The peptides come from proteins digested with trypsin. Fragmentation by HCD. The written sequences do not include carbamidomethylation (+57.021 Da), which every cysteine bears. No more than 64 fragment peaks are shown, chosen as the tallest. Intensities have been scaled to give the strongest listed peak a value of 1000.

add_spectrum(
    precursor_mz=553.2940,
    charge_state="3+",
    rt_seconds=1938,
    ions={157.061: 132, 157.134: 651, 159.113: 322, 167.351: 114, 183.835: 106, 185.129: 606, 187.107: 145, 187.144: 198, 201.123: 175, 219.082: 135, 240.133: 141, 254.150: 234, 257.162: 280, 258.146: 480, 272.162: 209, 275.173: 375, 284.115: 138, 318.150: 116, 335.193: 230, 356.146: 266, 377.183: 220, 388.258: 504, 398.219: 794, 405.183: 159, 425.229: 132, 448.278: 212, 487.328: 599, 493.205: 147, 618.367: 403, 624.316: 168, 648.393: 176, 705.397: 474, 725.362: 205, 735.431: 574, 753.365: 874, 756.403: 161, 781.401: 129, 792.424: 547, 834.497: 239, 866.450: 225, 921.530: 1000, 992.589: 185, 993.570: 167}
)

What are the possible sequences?
LFHPEEISSMVLQK (prob. 0.99)

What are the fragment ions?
[(275.173, "y2"), (388.258, "y3"), (487.328, "y4"), (618.367, "y5"), (705.397, "y6"), (792.424, "y7"), (398.219, "b3"), (624.316, "b5"), (753.365, "b6"), (377.183, "b6++"), (866.450, "b7"), (257.162, "y2-H2O"), (258.146, "y2-NH3"), (725.362, "a6"), (201.123, "int IS"), (219.082, "int SM"), (318.150, "int SMV"), (356.146, "int PEE"), (405.183, "int SSMV"), (493.205, "int HPEE")]

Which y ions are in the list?
y2, y3, y4, y5, y6 and y7.